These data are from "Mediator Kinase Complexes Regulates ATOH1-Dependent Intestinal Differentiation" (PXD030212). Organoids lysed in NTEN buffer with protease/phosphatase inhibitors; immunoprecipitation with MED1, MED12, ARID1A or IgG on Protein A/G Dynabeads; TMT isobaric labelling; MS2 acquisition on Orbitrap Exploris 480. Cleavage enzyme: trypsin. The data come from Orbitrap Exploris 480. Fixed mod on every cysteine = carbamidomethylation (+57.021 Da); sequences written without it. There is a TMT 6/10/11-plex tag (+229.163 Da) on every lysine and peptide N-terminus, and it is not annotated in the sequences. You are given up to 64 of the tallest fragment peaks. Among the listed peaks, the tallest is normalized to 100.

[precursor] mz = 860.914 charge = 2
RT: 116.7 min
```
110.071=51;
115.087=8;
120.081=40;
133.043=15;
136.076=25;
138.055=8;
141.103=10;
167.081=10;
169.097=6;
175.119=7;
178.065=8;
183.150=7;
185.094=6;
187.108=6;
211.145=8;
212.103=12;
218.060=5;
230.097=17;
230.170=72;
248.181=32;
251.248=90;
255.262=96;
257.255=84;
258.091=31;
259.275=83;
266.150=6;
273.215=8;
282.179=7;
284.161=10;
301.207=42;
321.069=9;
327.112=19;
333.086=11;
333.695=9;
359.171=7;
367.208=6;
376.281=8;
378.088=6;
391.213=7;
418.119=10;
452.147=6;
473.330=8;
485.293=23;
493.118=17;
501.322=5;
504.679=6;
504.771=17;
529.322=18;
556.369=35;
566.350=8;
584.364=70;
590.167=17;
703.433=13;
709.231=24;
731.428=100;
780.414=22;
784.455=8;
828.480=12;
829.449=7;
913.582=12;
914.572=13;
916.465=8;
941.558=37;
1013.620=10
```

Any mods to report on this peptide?
Modifications to report: none.

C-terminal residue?
Threonine [T].

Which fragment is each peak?
452.147 = y4, 709.231 = y6, 301.207 = b1, 485.293 = b3, 584.364 = b4, 731.428 = b5, 828.480 = b6, 941.558 = b7, 566.350 = b4-H2O, 273.215 = a1, 556.369 = a4, 703.433 = a5, 266.150 = internal PSV-H2O, 282.179 = internal PLA, 284.161 = internal PSV, 333.086 = internal CGD, 378.088 = internal CCG, 418.119 = internal PCC, 493.118 = internal CCGD, 590.167 = internal PCCGD, 120.081 = immonium F, 133.043 = immonium C(cam), 230.170 = tag ion

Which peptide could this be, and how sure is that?
- APSVFPLAPCCGDT: confident, 99%

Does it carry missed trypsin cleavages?
Missed cleavages: none.

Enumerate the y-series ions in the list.
y4 and y6.

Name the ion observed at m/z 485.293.
It is b3 at m/z 485.293: the first 3 residues (APS), charge 1+.

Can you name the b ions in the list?
b1, b3, b4, b5, b6 and b7.